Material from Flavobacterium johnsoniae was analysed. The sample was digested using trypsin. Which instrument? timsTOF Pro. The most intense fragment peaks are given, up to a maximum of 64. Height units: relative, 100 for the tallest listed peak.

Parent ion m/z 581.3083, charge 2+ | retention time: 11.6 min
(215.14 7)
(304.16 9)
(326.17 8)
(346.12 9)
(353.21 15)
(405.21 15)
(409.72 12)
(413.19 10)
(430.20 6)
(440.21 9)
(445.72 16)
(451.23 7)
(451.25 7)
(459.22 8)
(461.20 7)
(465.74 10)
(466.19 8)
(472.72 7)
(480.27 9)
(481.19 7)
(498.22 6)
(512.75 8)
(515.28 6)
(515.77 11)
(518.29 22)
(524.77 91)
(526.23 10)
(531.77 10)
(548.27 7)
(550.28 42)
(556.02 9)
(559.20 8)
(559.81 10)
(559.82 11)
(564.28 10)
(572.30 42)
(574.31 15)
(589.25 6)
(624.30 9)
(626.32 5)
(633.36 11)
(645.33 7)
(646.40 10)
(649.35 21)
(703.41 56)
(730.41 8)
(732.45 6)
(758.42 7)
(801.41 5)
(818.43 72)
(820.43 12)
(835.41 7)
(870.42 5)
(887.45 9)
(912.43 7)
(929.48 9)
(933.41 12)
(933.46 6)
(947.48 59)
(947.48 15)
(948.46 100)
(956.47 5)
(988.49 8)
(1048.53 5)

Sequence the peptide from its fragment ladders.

The 2+ precursor at m/z 581.3083 corresponds to a neutral mass of 1160.602 Da.

y ions, from the C-terminus, starting at water plus a proton (19.018):
y2 304.16: +285.14 = a gap that may be E + R, or V + W (this step gives no order)
y3 405.21: +101.05 = T
y4 518.29: +113.08 = L/I
y5 646.40: +128.11 = K
y6 703.41: +57.01 = G
y7 818.43: +115.02 = possibly D
y8 947.48: +129.05 = E
y9 1048.53: +101.05 = T
From the last y ion up to MH+: 113.08 = L/I

Combined: LTE<115.02>GKLT<285.14>. These steps give only the mass of each gap. I and L are not distinguished.

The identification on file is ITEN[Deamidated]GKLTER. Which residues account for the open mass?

- N[Deamidated]: calculated 115.027, observed 115.02
- ER: calculated 285.144, observed 285.14
Calculated mass 1160.604 Da; observed 1160.602 Da.

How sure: 99%
Fragment assignments: {"b2": 215.14, "y2": 304.16, "b3-H2O": 326.17, "y3": 405.21, "y7^2": 409.72, "b5-H2O": 498.22, "y9-H2O^2": 515.77, "y4": 518.29, "y9^2": 524.77, "precursor-H2O^2": 572.30, "b6-H2O": 626.32, "y5": 646.40, "y6": 703.41, "y7-NH3": 801.41, "y7": 818.43, "y8-H2O": 929.48, "y8": 947.48, "y9": 1048.53}